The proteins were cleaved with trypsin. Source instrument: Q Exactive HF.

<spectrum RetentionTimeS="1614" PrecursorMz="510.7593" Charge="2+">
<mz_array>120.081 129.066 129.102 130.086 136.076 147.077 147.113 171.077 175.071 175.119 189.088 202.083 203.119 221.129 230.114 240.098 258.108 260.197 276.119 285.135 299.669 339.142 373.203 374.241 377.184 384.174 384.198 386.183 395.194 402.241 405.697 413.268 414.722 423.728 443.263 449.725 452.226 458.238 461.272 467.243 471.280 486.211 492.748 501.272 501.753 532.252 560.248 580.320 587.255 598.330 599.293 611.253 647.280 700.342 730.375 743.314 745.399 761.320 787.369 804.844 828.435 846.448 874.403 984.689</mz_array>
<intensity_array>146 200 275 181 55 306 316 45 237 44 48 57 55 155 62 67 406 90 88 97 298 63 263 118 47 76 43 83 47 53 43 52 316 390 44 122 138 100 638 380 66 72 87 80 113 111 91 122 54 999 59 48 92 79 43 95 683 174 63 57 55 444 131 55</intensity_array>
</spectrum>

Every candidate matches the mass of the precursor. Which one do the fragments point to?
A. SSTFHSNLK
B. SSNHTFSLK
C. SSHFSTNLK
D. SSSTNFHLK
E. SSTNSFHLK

A, SSTFHSNLK. b and y ion matches: 17 for A, 8 for B, 10 for C, 8 for D and 11 for E.

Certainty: confident
Assignments: 598.330 is y5, 745.399 is y6, 461.272 is y4, 846.448 is y7, 258.108 is b3-H2O, 423.728 is y7++, 467.243 is y8++, 147.113 is y1, 414.722 is y7-H2O++, 147.077 is a2, 299.669 is y5++, 129.102 is y1-H2O, 373.203 is y6++, 175.071 is b2, 130.086 is y1-NH3, 761.320 is b7, 120.081 is imm. F, 452.226 is int HSNL, 874.403 is b8, 580.320 is y5-H2O, 374.241 is y3, 501.753 is parent-H2O++, 532.252 is a5, 458.238 is y8-H2O++, 285.135 is int FH, 743.314 is b7-H2O, 647.280 is b6, 560.248 is b5, 260.197 is y2, 276.119 is b3, 386.183 is int TFH, 486.211 is int FHSN, 339.142 is int HSN, 202.083 is int SN, 828.435 is y7-H2O, 189.088 is int ST, 171.077 is int ST-H2O, 443.263 is y4-H2O